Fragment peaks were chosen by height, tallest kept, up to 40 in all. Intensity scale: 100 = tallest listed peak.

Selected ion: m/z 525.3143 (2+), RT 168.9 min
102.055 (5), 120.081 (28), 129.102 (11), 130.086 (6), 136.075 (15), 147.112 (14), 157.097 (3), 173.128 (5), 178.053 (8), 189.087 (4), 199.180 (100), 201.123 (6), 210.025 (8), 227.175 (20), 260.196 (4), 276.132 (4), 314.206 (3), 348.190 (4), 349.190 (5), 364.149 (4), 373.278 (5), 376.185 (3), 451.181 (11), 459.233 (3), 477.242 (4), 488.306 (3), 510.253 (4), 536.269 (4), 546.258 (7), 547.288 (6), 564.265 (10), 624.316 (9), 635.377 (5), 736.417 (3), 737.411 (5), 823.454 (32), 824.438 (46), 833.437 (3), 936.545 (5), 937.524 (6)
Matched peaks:
147.112  y(1) +K
260.196  y(2) +I
373.278  y(3) +L
488.306  y(4) +D
635.377  y(5) +F
736.417  y(6) +T
823.454  y(7) +S
936.545  y(8) +L
227.175  b(2) +LL
314.206  b(3) +S
129.102  y(1)-H2O
130.086  y(1)-NH3
199.180  a(2)
173.128  internal-LS-CO
189.087  internal-ST
201.123  internal-LS
364.149  internal-TFD
376.185  internal-FDL
451.181  internal-STFD
120.081  immonium F
Proposed peptide: LLSTFDLIK, 99%
Mods: none
Error: -2.7 ppm
Bonds covered: 8 of 8
Protein's organism: Homo sapiens
Measured neutral mass: 1048.614 Da
Residues the ladder does not order: none

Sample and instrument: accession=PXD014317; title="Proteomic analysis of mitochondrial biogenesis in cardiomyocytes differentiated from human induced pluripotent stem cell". Organisms in this study: Homo sapiens and Mus musculus. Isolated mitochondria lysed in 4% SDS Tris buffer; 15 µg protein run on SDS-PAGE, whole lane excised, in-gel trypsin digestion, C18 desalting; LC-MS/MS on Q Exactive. Sample conditions: material: iPSC-derived cardiomyocytes; time: day 105 of differentiation; extract: mitochondria-enriched protein extract. The peptides result from digestion with trypsin. Instrument of acquisition: Q Exactive.